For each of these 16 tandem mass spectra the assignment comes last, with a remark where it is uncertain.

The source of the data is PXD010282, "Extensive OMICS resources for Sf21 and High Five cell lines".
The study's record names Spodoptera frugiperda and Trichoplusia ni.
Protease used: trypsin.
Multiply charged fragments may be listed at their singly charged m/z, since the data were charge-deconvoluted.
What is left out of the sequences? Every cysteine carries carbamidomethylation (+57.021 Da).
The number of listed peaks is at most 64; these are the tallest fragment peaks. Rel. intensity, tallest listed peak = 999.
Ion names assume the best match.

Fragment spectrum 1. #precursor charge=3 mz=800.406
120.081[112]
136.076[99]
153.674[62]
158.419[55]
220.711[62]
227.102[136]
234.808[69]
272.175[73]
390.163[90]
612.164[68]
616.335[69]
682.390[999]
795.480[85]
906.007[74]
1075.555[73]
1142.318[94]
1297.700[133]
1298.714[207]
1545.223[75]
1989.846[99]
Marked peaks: 272.18 [y2] | 682.39 [y6] | 795.48 [y7] | 1297.70 [y11] | 227.10 [PE internal] | 390.16 [PEY internal] | 616.34 [PEYIL internal] | 120.08 [F immonium] | 136.08 [Y immonium] | 1298.71 [y11 isotope]
Rank 1: ALPNADCNVFPEYILPELAPR
Conf.: tentative, 60%
Runners-up: -
Precursor neutral mass: 2398.196 Da

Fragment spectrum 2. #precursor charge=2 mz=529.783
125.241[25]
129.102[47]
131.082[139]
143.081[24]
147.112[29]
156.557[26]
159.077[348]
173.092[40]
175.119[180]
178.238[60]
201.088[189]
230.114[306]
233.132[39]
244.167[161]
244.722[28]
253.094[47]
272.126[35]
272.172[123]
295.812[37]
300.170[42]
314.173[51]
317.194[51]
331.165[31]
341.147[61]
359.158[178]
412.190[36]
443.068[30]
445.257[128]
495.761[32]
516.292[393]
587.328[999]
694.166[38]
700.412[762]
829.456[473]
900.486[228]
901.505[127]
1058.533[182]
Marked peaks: 175.12 [y1] | 317.19 [y3] | 445.26 [y4] | 516.29 [y5] | 587.33 [y6] | 700.41 [y7] | 829.46 [y8] | 900.49 [y9] | 159.08 [b2] | 230.11 [b3] | 359.16 [b4] | 300.17 [y3-NH3] | 341.15 [b4-H2O] | 131.08 [a2] | 143.08 [AA internal] | 173.09 [AE-CO internal] | 201.09 [AE internal] | 272.13 [AAE internal] | 314.17 [AEL internal]
Rank 1: SAAELAAQAAR
Conf.: confident, 99%
Runners-up: -
Elemental formula: C43H75N15O16; Theoretical neutral mass: 1057.5516 Da; Intensity explained: 81%; Precursor neutral mass: 1057.551 Da

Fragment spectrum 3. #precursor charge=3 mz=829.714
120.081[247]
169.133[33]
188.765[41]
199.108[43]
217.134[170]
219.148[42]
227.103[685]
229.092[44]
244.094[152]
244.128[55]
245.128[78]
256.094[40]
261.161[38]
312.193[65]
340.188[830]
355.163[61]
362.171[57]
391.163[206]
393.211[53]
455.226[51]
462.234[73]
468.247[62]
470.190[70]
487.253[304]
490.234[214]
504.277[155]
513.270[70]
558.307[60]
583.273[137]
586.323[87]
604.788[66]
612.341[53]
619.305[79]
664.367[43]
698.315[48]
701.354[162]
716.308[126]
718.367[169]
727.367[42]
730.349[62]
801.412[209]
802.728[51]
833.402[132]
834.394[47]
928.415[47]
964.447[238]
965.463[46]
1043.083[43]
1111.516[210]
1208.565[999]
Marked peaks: 504.28 [y4] | 619.31 [y5] | 718.37 [y6] | 833.40 [y7] | 964.45 [y8] | 1111.52 [y9] | 1208.57 [y10] | 604.79 [y10 2+] | 487.25 [y4-NH3] | 244.13 [y4-NH3 2+] | 701.35 [y6-NH3] | 120.08 [F immonium]
Rank 1: TTSNINNNCFLPFMDVDLSER
Conf.: fairly confident, 90%
Runners-up: -
Elemental formula: C105H163N29O37S2; Theoretical neutral mass: 2486.1206 Da; Intensity explained: 40%; Precursor neutral mass: 2486.120 Da

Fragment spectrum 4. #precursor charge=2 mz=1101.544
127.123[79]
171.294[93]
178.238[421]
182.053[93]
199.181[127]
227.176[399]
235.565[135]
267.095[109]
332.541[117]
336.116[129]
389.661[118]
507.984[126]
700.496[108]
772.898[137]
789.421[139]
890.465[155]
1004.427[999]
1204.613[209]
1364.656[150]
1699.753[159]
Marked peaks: 789.42 [y7] | 890.47 [y8] | 1204.61 [y11] | 1364.66 [y12] | 1699.75 [y15] | 227.18 [b2] | 199.18 [a2]
Rank 1: LLLYGDYCSNLTNAQDTLK
Conf.: fairly confident, 90%
Runners-up: -
Elemental formula: C96H152N24O33S; Theoretical neutral mass: 2201.0674 Da; Intensity explained: 33%; Precursor neutral mass: 2201.073 Da

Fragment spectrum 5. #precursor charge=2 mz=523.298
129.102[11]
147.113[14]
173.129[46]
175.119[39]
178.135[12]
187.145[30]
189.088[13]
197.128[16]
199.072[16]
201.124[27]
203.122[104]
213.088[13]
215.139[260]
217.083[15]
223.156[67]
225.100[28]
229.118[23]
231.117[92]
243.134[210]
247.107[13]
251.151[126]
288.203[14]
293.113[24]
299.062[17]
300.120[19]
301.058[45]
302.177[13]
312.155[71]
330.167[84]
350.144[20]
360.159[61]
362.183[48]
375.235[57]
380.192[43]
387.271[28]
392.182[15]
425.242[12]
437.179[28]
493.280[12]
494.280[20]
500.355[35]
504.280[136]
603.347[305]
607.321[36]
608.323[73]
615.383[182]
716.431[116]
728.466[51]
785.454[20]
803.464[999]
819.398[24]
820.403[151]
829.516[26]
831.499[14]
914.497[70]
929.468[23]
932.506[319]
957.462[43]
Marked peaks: 175.12 [y1] | 288.20 [y2] | 375.24 [y3] | 504.28 [y4] | 603.35 [y5] | 302.18 [y5 2+] | 716.43 [y6] | 803.46 [y7] | 932.51 [y8] | 243.13 [b2] | 330.17 [b3] | 785.45 [y7-H2O] | 914.50 [y8-H2O] | 312.16 [b3-H2O] | 425.24 [b4-H2O] | 215.14 [a2] | 173.13 [SI-CO internal] | 189.09 [ES-CO internal] | 199.07 [ES-H2O internal] | 201.12 [SI internal] | 217.08 [ES internal] | 229.12 [VE internal]
Rank 1: IESIVESLR
Conf.: confident, 99%
Runners-up: -
Elemental formula: C45H80N12O16; Theoretical neutral mass: 1044.5815 Da; Intensity explained: 65%; Precursor neutral mass: 1044.581 Da

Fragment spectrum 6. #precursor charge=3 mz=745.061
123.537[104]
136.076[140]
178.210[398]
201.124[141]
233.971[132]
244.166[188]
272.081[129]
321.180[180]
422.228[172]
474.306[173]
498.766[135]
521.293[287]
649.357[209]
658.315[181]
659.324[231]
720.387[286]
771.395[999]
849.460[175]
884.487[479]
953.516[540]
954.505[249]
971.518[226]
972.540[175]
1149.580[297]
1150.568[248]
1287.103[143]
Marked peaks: 321.18 [y3] | 422.23 [y4] | 521.29 [y5] | 649.36 [y6] | 720.39 [y7] | 1149.58 [y11] | 658.32 [b6] | 771.40 [b7] | 884.49 [b8] | 971.52 [b9] | 953.52 [b9-H2O] | 954.51 [b9-NH3] | 201.12 [SL internal]
Rank 1: VREGESLLSISNDLAQVTSSK
Conf.: confident, 99%
Runners-up: -
Elemental formula: C93H161N27O36; Theoretical neutral mass: 2232.1598 Da; Intensity explained: 64%; Precursor neutral mass: 2232.161 Da

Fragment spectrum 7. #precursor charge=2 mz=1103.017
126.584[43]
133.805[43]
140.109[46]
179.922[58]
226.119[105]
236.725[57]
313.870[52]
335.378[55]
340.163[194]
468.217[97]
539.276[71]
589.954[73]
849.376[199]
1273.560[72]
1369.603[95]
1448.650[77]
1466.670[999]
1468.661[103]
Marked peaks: 849.38 [y8] | 1369.60 [y12] | 1466.67 [y13] | 1448.65 [y13-H2O] | 226.12 [PQ internal] | 340.16 [PQN internal] | 468.22 [PQNQ internal]
Rank 1: VTPQNQAPPPYYPSSGMENK
Conf.: tentative, 60%
Runners-up: -
Precursor neutral mass: 2204.019 Da

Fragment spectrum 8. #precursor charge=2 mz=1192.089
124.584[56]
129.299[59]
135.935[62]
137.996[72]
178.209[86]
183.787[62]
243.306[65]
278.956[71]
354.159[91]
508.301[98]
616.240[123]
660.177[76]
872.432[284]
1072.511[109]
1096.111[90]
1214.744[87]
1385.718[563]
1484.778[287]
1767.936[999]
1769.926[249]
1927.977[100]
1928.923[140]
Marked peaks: 508.30 [y4] | 872.43 [y7] | 1072.51 [y9] | 1385.72 [y12] | 1484.78 [y13] | 1767.94 [y16] | 1927.98 [y17] | 616.24 [b5]
Rank 1: TPEQCPSVVSLLAESYNPHVR
Conf.: fairly confident, 90%
Runners-up: -
Elemental formula: C103H163N29O34S; Theoretical neutral mass: 2382.1638 Da; Intensity explained: 67%; Precursor neutral mass: 2382.163 Da

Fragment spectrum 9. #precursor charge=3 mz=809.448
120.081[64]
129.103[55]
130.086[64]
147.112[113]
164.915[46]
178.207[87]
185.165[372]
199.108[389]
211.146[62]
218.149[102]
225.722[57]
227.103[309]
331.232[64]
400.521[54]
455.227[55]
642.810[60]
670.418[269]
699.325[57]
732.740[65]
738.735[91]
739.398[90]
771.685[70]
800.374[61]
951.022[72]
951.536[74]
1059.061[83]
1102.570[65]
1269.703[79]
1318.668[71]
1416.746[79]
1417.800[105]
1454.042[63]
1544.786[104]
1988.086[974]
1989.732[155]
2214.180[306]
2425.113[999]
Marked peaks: 147.11 [y1] | 218.15 [y2] | 331.23 [y3] | 670.42 [y6] | 1269.70 [y11] | 951.02 [y18 2+] | 1988.09 [y19] | 1059.06 [y20 2+] | 2214.18 [y21] | 129.10 [y1-H2O] | 130.09 [y1-NH3] | 185.17 [a2] | 199.11 [PE-CO internal] | 227.10 [PE internal] | 120.08 [F immonium]
Rank 1: VIPESGGSLAVFSIQRDPLEIAK
Conf.: fairly confident, 90%
Runners-up: -
Elemental formula: C109H180N28O34; Theoretical neutral mass: 2425.3217 Da; Intensity explained: 56%; Precursor neutral mass: 2425.322 Da

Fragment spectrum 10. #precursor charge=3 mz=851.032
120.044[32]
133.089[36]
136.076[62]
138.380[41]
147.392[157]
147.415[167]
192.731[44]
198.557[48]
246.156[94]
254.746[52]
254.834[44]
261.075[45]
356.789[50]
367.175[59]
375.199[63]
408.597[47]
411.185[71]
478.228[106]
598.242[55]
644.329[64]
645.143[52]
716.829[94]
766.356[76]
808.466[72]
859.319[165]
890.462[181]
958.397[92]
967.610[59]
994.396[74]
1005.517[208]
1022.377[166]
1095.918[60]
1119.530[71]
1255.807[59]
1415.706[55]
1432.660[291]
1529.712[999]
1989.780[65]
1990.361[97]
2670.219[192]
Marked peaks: 246.16 [y2] | 375.20 [y3] | 890.46 [y8] | 1119.53 [y10] | 1432.66 [y13] | 716.83 [y13 2+] | 1529.71 [y14] | 367.18 [b4] | 598.24 [b6] | 859.32 [b8] | 1022.38 [b9] | 994.40 [a9] | 411.19 [PPSE internal] | 136.08 [Y immonium]
Rank 1: GTAHCANM[Oxidation]YPPSENDSSELVEAR
Conf.: fairly confident, 90%
Runners-up: -
Elemental formula: C103H159N31O41S2; Theoretical neutral mass: 2550.0751 Da; Intensity explained: 55%; Precursor neutral mass: 2550.074 Da

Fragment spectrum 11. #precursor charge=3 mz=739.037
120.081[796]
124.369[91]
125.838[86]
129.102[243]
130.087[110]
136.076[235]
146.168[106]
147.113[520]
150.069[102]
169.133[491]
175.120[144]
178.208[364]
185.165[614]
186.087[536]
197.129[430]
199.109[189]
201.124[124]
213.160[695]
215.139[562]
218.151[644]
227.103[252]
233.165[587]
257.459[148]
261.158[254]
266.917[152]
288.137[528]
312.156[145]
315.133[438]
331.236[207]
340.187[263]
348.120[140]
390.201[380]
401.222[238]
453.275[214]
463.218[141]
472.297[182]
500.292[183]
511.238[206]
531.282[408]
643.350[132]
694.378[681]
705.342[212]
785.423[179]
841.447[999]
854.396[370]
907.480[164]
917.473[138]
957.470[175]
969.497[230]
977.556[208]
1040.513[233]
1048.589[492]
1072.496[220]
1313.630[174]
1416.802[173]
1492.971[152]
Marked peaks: 147.11 [y1] | 218.15 [y2] | 331.24 [y3] | 694.38 [y6] | 841.45 [y7] | 969.50 [y8] | 213.16 [b2] | 401.22 [b4] | 500.29 [b5] | 785.42 [b8] | 129.10 [y1-H2O] | 130.09 [y1-NH3] | 201.12 [y2-NH3] | 185.17 [a2] | 472.30 [a5] | 288.14 [VMG internal] | 120.08 [F immonium] | 136.08 [Y immonium]
Rank 1: LVMGVIGDSGDTTQFAEYIAK
Conf.: confident, 99%
Runners-up: -
Elemental formula: C98H155N23O33S; Theoretical neutral mass: 2214.0878 Da; Intensity explained: 43%; Precursor neutral mass: 2214.089 Da

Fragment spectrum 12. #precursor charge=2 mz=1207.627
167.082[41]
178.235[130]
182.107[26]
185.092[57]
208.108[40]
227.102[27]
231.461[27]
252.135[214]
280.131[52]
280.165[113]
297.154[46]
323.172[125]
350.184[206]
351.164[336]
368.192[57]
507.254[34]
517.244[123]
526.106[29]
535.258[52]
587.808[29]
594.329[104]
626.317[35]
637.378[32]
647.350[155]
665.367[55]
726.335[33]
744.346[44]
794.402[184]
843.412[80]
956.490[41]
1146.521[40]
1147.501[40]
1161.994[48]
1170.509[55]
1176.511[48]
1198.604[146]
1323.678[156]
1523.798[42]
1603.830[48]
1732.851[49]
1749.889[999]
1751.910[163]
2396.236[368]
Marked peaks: 594.33 [y5] | 794.40 [y7] | 1323.68 [y12] | 1523.80 [y14] | 1749.89 [y16] | 297.15 [b3] | 368.19 [b4] | 665.37 [b7] | 1732.85 [y16-NH3] | 208.11 [b2-H2O] | 280.13 [b3-NH3] | 350.18 [b4-H2O] | 351.16 [b4-NH3] | 535.26 [b6-NH3] | 647.35 [b7-H2O] | 1603.83 [b16-NH3] | 1198.60 [precursor-H2O 2+] | 167.08 [PS-H2O internal] | 185.09 [PS internal] | 227.10 [PE internal]
Rank 1: QPAAPSIPESITSEVIAEAYNVK
Conf.: fairly confident, 90%
Runners-up: -
Elemental formula: C107H172N26O37; Theoretical neutral mass: 2413.2377 Da; Intensity explained: 60%; Precursor neutral mass: 2413.239 Da

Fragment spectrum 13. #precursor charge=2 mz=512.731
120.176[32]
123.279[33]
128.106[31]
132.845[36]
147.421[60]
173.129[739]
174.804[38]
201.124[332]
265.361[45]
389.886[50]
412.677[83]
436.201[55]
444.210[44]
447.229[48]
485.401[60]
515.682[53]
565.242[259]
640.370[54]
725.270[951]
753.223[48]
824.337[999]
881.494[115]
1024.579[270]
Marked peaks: 436.20 [y3] | 565.24 [y4] | 725.27 [y5] | 824.34 [y6] | 412.68 [y6 2+] | 201.12 [b2] | 173.13 [a2]
Rank 1: SIVCETCR
Conf.: confident, 99%
Runners-up: -
Elemental formula: C39H69N13O15S2; Theoretical neutral mass: 1023.4478 Da; Intensity explained: 77%; Precursor neutral mass: 1023.447 Da

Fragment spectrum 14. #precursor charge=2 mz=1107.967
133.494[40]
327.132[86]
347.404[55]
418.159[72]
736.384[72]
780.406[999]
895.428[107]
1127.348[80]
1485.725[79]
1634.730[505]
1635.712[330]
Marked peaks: 780.41 [y6] | 895.43 [y7] | 1634.73 [y13] | 418.16 [b4] | 327.13 [YY internal]
Rank 1: SSNEYPNDSYYDPFYTPR
Conf.: tentative, 60%
Runners-up: -
Precursor neutral mass: 2213.919 Da

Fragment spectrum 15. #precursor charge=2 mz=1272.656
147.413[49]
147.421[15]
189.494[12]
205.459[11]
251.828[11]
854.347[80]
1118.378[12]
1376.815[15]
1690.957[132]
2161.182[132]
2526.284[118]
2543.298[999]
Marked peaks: 1376.82 [y13] | 1690.96 [y16] | 2161.18 [y21] | 854.35 [b8]
Rank 1: HMDGGQIDGQEITAAPVLVPSRPR
Conf.: tentative, 60%
Runners-up: -
Precursor neutral mass: 2543.297 Da

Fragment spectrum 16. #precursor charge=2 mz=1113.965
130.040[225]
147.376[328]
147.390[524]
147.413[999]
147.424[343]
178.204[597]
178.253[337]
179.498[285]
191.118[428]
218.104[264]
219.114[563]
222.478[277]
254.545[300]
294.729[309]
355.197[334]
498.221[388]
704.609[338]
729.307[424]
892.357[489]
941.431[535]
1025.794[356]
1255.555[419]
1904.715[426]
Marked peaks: 892.36 [y7] | 219.11 [b2] | 191.12 [a2]
Rank 1: AFEPDGLDDFDIYSNM[Oxidation]SM[Oxidation]K
Conf.: tentative, 60%
Runners-up: -
Precursor neutral mass: 2225.915 Da